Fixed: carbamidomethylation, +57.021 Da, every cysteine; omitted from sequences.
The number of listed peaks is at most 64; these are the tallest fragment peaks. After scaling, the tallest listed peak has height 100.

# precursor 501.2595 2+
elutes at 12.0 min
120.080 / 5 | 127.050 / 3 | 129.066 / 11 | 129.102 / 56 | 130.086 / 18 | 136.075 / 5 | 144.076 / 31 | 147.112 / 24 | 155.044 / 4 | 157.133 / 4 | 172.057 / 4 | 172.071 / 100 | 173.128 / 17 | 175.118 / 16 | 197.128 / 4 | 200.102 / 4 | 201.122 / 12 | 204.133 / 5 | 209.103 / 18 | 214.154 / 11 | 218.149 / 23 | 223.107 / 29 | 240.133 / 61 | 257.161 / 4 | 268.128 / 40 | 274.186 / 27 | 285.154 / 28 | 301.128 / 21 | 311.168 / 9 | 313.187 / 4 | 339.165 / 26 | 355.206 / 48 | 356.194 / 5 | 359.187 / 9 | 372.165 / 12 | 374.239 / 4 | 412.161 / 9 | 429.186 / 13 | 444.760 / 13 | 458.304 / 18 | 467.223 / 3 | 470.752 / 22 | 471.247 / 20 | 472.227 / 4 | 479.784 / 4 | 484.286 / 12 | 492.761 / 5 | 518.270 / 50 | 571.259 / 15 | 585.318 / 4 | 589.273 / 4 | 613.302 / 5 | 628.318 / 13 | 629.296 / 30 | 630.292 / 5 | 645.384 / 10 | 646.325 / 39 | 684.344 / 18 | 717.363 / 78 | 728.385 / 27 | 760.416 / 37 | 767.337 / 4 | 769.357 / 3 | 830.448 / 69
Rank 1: [Carbamyl]-QLAQYHAK
Assignment confidence: firm, 99%
Calculated monoisotopic mass: 1000.5090 Da
Intensity explained: 63%
Explained peaks: 147.112 [y1]; 218.149 [y2]; 355.206 [y3]; 518.270 [y4]; 646.325 [y5]; 717.363 [y6]; 359.187 [y6²⁺]; 830.448 [y7]; 172.071 [b1]; 285.154 [b2]; 356.194 [b3]; 129.102 [y1-H2O]; 130.086 [y1-NH3]; 201.122 [y2-NH3]; 268.128 [b2-NH3]; 339.165 [b3-NH3]; 467.223 [b4-NH3]; 629.296 [b5-H2O]; 630.292 [b5-NH3]; 767.337 [b6-NH3]; 144.076 [a1]; 257.161 [a2]; 200.102 [int AQ]; 209.103 [int HA]; 301.128 [int YH]; 313.187 [int LAQ]; 372.165 [int YHA]; 429.186 [int QYH]; 136.075 [immonium Y]

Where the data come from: Taxon: Homo sapiens. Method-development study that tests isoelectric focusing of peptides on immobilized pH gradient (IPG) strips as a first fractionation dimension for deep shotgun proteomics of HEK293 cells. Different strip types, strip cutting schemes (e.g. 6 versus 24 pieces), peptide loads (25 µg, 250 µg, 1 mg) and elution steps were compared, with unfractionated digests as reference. Conditions of this sample: run type: fraction series; strain: HEK293; material: cells; dose: 1 mg peptide; fraction: 06. The digest was prepared with trypsin. Peptide fragmentation: HCD.